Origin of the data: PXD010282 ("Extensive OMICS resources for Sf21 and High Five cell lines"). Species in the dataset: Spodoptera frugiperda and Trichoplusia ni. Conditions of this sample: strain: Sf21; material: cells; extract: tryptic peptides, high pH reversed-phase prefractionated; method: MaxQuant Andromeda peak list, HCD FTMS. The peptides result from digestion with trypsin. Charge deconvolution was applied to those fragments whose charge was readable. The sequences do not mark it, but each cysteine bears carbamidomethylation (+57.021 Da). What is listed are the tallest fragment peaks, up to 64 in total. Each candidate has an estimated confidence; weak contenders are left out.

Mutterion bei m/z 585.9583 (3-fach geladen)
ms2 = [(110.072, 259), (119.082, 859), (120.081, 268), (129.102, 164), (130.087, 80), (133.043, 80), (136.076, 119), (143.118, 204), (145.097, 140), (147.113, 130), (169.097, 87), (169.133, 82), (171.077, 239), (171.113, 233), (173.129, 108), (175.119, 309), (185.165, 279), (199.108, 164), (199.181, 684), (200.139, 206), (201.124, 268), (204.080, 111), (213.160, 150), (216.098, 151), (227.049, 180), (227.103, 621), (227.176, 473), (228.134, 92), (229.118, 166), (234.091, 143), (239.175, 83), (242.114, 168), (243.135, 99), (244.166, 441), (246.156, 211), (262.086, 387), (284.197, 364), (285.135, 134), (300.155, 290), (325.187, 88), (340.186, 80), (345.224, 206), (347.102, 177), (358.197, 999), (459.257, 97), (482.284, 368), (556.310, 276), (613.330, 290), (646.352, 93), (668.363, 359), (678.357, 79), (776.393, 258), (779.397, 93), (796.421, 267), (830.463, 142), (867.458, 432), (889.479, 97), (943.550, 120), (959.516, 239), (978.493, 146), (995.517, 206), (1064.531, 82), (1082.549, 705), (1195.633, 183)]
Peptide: TCADLLSQAQWHVAR, probability 0.99
Modified residues: only the fixed ones
Calculated monoisotopic mass: 1754.8522 Da
Error: +0.5 ppm
Explained intensity: 33%
Measured neutral mass: 1754.853 Da
Stretches of unproven order: T1-C2, A3-L5
Marked peaks:
ion	m/z
y(1)	175.119
y(2)	246.156
y(3)	345.224
y(4)	482.284
y(5)	668.363
y(6)	796.421
y(7)	867.458
y(8)	995.517
y(9)	1082.549
y(10)	1195.633
b(2)	262.086
y(6)-NH3	779.397
y(8)-NH3	978.493
y(9)-H2O	1064.531
y(11)-NH3^2+	646.352
a(2)	234.091
int. ADL	300.155
int. CAD	347.102
immonium H	110.072
immonium C(cam)	133.043